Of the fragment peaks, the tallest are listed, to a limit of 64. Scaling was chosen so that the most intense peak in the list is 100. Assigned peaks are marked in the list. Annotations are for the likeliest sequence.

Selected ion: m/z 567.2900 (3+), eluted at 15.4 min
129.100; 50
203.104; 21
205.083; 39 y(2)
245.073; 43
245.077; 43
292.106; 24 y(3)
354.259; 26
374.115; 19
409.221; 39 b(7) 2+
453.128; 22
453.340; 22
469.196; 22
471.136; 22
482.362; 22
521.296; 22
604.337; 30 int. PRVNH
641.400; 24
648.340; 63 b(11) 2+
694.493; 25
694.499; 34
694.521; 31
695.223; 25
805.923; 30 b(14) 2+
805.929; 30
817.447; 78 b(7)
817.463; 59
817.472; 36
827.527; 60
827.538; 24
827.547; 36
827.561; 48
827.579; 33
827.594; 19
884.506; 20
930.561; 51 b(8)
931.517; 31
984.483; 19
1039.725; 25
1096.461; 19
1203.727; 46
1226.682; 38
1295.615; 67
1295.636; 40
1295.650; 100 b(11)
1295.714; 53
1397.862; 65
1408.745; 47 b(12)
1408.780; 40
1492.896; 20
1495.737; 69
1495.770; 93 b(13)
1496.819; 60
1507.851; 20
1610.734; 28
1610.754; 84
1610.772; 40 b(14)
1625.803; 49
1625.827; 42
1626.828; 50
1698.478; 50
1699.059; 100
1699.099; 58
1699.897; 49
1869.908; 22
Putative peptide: VNPRVNHLYSDLSDA
Match confidence: 90%
Mods: none
Cleavages seen: 6 of 14
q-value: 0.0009
Protein's organism: Homo sapiens
Neutral mass: 1698.848 Da
Residues the ladder does not order: V1-H7, Y9-D11

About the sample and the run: Derived from Homo sapiens. Recorded for this sample: run type: fraction series; strain: IHW09063; material: HLA-homozygous B lymphoblastoid cells; medium: RPMI with 15% fetal bovine serum and sodium pyruvate; extract: HLA-DQ-bound peptides (SPVL3 antibody affinity eluate); fraction: RP-HPLC fraction 20. The analysis was done without digesting the sample with a protease. For these measurements the instrument was TripleTOF 5600.